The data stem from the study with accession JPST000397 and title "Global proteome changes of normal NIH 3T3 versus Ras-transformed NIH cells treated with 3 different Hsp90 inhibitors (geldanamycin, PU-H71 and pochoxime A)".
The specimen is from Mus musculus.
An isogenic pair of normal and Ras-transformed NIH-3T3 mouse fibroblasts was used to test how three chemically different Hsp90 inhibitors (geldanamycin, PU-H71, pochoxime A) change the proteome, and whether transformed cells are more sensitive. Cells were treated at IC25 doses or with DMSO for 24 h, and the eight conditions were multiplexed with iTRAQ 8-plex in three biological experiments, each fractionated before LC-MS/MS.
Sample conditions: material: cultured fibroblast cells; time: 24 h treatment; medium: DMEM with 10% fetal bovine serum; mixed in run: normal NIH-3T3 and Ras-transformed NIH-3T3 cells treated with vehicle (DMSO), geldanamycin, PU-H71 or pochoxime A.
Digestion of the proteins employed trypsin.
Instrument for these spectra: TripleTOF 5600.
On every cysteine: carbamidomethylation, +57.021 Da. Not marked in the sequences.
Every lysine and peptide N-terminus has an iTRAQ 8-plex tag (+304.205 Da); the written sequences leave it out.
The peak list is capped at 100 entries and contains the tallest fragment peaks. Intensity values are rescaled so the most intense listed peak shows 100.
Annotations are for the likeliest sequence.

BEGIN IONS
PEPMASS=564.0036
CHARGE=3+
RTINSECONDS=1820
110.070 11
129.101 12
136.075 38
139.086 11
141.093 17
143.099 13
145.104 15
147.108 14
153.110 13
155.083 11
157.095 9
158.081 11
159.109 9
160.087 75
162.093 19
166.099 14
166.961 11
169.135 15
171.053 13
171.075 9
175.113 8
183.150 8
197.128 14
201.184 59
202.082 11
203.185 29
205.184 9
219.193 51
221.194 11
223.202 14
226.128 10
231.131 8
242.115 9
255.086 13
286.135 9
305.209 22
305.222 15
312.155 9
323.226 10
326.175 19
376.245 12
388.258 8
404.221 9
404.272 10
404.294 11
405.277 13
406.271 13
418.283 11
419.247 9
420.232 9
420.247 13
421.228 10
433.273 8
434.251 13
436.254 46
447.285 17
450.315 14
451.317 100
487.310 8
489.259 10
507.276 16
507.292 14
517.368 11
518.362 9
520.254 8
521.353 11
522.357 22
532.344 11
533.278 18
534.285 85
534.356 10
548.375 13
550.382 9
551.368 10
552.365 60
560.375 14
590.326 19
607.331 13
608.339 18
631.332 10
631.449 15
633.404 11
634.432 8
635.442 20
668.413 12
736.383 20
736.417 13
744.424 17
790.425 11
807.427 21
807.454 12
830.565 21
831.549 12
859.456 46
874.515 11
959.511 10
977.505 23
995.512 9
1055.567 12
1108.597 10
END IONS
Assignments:
451.317 y1
534.285 b2
859.456 b5
522.357 y2
635.442 y3
744.424 b4
420.247 b1
831.549 y5
1055.567 b7
631.332 b3
Hits:
1) DNPLDPVLAK (0.99)
Modified residues: only the fixed ones
Formula: C62[13C]14H128N18[15N]2O22
Monoisotopic mass: 1688.9922 Da
Source protein: Leucine-rich repeat-containing protein 59 (Lrrc59, Q922Q8)
Protein positions: 117-126
Organism: Mus musculus
Observed mass: 1688.989 Da
Order not shown by the fragments: P6-V7